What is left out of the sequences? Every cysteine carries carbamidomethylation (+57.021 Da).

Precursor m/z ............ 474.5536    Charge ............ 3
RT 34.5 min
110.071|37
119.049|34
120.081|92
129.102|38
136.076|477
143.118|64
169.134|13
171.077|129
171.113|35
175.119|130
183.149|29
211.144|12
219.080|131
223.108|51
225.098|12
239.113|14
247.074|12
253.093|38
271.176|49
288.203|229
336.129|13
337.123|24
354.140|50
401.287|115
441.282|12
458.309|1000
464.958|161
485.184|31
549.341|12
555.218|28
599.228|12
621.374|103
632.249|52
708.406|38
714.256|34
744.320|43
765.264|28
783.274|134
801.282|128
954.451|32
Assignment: DMNHTN(deam)SYGIIR (confidence 75%); alternatively DMN(deam)HTNSYGIIR (confidence 25%)
Source protein: Pre-mRNA-processing-splicing factor 8 (PRPF8, Q6P2Q9)
Residues: 1021-1032
Observed mass: 1420.639 Da
Fragment ions, assuming the first: 175.119 [y1]; 288.203 [y2]; 401.287 [y3]; 458.309 [y4]; 621.374 [y5]; 708.406 [y6]; 247.074 [b2]; 599.228 [b5]; 714.256 [b6]; 801.282 [b7]; 271.176 [y2-NH3]; 441.282 [y4-NH3]; 783.274 [b7-H2O]; 219.080 [a2]; 143.118 [internal GI-CO]; 171.113 [internal GI]; 239.113 [internal HT]; 336.129 [internal HTN(deam)-H2O]; 354.140 [internal HTN(deam)]; 110.071 [imm H]; 136.076 [imm Y]

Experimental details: Source organism: Homo sapiens. Digestion enzyme: trypsin. Fragmentation: HCD.